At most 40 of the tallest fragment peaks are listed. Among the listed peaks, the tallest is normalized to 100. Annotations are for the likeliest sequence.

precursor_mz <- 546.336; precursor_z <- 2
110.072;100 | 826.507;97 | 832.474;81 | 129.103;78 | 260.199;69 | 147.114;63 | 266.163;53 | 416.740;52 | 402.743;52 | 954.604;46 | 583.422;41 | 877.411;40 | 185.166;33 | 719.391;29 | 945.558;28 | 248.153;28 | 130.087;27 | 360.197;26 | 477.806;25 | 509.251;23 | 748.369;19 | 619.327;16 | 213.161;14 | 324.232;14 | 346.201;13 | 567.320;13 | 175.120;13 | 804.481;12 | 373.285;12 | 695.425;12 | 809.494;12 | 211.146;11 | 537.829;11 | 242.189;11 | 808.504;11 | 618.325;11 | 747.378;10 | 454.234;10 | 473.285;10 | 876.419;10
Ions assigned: {"147.114": "y1", "260.199": "y2", "373.285": "y3", "583.422": "y5", "826.507": "y7", "954.604": "y8", "477.806": "y8^2+", "266.163": "b2", "509.251": "b4", "719.391": "b6", "360.197": "b6^2+", "832.474": "b7", "416.740": "b7^2+", "945.558": "b8", "473.285": "b8^2+", "129.103": "y1-H2O", "130.087": "y1-NH3", "242.189": "y2-H2O", "808.504": "y7-H2O", "248.153": "b2-H2O", "804.481": "a7", "211.146": "internal PL", "324.232": "internal PLI", "454.234": "internal NEPL", "110.072": "imm. H"}
Best candidate: HKNEPLIIK
P(correct): 99%
Modified residues: none | Bond coverage: 6 of 8 | Protein: Cadherin-8 (CDH8, P55286) | Position in protein: 647-655 | Measured neutral mass: 1090.657 Da | Residues the ladder does not order: N3-E4, P5-L6

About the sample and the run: The biological material was derived from Homo sapiens. The proteins underwent trypsin digestion. The data were collected using HCD fragmentation.